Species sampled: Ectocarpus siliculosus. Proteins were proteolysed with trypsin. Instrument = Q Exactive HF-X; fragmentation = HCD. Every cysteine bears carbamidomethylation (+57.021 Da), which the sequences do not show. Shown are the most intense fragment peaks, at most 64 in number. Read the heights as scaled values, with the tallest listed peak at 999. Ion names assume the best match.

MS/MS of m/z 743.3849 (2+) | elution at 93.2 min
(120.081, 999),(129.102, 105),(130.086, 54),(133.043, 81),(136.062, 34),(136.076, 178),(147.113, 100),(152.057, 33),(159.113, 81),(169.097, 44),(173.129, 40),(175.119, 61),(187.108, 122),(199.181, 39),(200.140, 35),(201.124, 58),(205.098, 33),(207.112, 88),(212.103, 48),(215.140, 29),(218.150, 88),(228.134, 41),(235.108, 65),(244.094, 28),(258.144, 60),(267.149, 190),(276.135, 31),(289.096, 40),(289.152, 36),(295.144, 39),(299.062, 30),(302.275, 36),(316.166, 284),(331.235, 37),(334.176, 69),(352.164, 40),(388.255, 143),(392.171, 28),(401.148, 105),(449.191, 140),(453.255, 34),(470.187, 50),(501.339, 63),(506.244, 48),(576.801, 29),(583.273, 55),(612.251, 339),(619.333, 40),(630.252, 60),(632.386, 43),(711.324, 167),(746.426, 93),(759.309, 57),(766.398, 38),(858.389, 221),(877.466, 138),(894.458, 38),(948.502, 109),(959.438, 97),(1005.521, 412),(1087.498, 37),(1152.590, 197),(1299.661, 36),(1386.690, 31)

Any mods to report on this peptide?
None to report.

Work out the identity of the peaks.
ion	m/z
immonium F	120.081
y10	1005.521
b3-H2O	316.166
y11	1152.590
internal-FF-CO	267.149
y4	388.255
y8	877.466
b2	187.108
y9	948.502
y1-H2O	129.102
y1	147.113
y7	746.426
y2	218.150
internal-SF-CO	207.112
a2	159.113
b3	334.176
internal-SF	235.108
y5	501.339
y2-NH3	201.124
y1-NH3	130.086
b2-H2O	169.097
y6	632.386
internal-FFG	352.164
internal-FF	295.144
y3	331.235
y12	1299.661
y2-H2O	200.140
internal-FG	205.098
y13	1386.690
internal-FGA	276.135
y11²⁺	576.801

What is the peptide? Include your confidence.
VSFFGAMNMLGLAK (99%)

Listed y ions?
y1, y2, y3, y4, y5, y6, y7, y8, y9, y10, y11, y12 and y13.